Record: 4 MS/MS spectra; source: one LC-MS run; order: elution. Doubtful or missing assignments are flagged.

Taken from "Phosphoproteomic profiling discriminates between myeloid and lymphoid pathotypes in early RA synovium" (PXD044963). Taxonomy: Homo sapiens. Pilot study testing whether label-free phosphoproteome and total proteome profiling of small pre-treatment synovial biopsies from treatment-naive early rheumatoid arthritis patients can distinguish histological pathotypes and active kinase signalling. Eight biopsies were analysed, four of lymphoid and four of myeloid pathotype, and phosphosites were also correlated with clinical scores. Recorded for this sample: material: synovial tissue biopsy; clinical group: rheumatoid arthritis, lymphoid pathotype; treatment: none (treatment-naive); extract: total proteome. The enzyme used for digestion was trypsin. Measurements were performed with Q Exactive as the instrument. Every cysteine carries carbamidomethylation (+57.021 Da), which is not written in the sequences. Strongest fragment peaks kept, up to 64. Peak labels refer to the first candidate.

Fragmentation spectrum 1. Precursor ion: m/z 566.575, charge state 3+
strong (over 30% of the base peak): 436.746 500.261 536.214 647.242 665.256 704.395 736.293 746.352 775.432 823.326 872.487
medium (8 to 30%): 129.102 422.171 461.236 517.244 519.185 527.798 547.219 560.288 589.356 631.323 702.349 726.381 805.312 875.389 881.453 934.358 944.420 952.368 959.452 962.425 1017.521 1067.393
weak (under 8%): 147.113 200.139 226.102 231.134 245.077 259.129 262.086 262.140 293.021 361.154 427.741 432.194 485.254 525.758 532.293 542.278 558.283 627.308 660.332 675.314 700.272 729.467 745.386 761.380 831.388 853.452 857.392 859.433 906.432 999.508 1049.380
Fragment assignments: 147.113 -> y1+, 262.140 -> y2+, 422.171 -> y3+, 536.214 -> y4+, 665.256 -> y5+, 736.293 -> y6+, 823.326 -> y7+, 952.368 -> y8+, 1067.393 -> y9+, 200.139 -> b2+, 560.288 -> b5+, 631.323 -> b6+, 746.352 -> b7+, 875.389 -> b8+, 962.425 -> b9+, 129.102 -> y1-H2O+, 519.185 -> y4-NH3+, 647.242 -> y5-H2O+, 805.312 -> y7-H2O+, 934.358 -> y8-H2O+, 1049.380 -> y9-H2O+, 542.278 -> b5-H2O+, 944.420 -> b9-H2O+, 532.293 -> a5+, 245.077 -> int(DE), 262.086 -> int(TC), 361.154 -> int(TCV), 432.194 -> int(TCVA)
Rank 1: AKTCVADESAENCDK (confident)
Mods: only the fixed ones
Molecular formula: C65H108N20O29S2
Intensity explained: 56%
Bonds covered: 11 of 14
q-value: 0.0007
Protein: Albumin (ALB, P02768)
Residues: 74-88
Residues whose order the peaks leave open: A1-K2, T3-V5

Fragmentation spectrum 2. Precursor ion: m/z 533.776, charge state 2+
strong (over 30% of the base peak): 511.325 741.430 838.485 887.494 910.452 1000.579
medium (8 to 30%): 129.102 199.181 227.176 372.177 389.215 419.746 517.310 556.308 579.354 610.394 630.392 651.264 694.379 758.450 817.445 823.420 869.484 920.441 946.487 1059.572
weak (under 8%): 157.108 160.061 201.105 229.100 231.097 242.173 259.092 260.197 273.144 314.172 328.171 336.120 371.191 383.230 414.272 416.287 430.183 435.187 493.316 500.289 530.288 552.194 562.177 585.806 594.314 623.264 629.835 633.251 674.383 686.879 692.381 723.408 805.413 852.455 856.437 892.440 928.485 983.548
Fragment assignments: 260.197 -> y2+, 416.287 -> y4+, 579.354 -> y5+, 694.379 -> y6+, 823.420 -> y7+, 910.452 -> y8+, 651.264 -> b5+, 920.441 -> b8+, 805.413 -> y7-H2O+, 892.440 -> y8-H2O+, 633.251 -> b5-H2O+, 129.102 -> a1+, 623.264 -> a5+, 336.120 -> int(DYG), 435.187 -> int(DYGV)
Rank 1: (carb)-LSEDYGVLK (probable)
Mods: carbamylation on the N-terminus
Molecular formula: C47H75N11O17
Intensity explained: 32%
Bonds covered: 7 of 8
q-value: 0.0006
Protein: Peroxiredoxin-2 (PRDX2, P32119)
Residues: 111-119
Residues whose order the peaks leave open: G6-V7

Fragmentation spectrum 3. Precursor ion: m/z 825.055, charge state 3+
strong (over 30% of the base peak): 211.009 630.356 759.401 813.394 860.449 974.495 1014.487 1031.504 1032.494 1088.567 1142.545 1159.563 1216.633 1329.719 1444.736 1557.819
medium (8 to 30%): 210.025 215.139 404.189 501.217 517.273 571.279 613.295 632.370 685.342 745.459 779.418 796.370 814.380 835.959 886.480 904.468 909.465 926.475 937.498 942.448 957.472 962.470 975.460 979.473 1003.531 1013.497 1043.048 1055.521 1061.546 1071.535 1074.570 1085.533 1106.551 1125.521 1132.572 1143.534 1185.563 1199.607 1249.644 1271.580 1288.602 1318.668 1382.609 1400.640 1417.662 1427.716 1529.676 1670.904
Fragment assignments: 404.189 -> y3+, 517.273 -> y4+, 630.356 -> y5+, 759.401 -> y6+, 860.449 -> y7+, 974.495 -> y8+, 1031.504 -> y9+, 1159.563 -> y10+, 1288.602 -> y11+, 1417.662 -> y12+, 685.342 -> b6+, 814.380 -> b7+, 1185.563 -> b10+, 957.472 -> y8-NH3+, 1013.497 -> y9-H2O+, 1014.487 -> y9-NH3+, 1142.545 -> y10-NH3+, 571.279 -> y10-H2O++, 1271.580 -> y11-NH3+, 1400.640 -> y12-NH3+, 1529.676 -> y13-NH3+, 796.370 -> b7-H2O+, 909.465 -> b8-H2O+, 501.217 -> int(Q(deam)LEE)
Rank 1: IAQ(deam)LEEELEEEQGNTELINDR (likely); else IAQLEEELEEEQGNTELINDR selected as M+1 (unlikely)
Protein: Myosin-9 (MYH9, P35579)
Residues: 1731-1751

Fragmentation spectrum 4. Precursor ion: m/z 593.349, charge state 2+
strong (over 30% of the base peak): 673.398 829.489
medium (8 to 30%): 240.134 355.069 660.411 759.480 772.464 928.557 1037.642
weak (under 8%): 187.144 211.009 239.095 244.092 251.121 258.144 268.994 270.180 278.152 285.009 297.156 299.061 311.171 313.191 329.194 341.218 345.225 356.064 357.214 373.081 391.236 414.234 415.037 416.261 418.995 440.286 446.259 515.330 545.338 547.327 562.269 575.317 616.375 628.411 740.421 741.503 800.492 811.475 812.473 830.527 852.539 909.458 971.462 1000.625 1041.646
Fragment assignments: 345.225 -> y3+, 545.338 -> y5+, 616.375 -> y6+, 673.398 -> y7+, 772.464 -> y8+, 829.489 -> y9+, 928.557 -> y10+, 1041.646 -> y11+, 258.144 -> b2+, 357.214 -> b3+, 414.234 -> b4+, 811.475 -> y9-H2O+, 240.134 -> b2-H2O+, 270.180 -> int(LVG)
Rank 1: (carb)-TLVGVGASLGLR (probable)
Mods: carbamylation on the N-terminus
Molecular formula: C51H92N16O16
Intensity explained: 62%
Bonds covered: 8 of 11
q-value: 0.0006
Protein: Thymidine phosphorylase (TYMP, P19971)
Residues: 254-265
Residues whose order the peaks leave open: S8-L9, G10-R12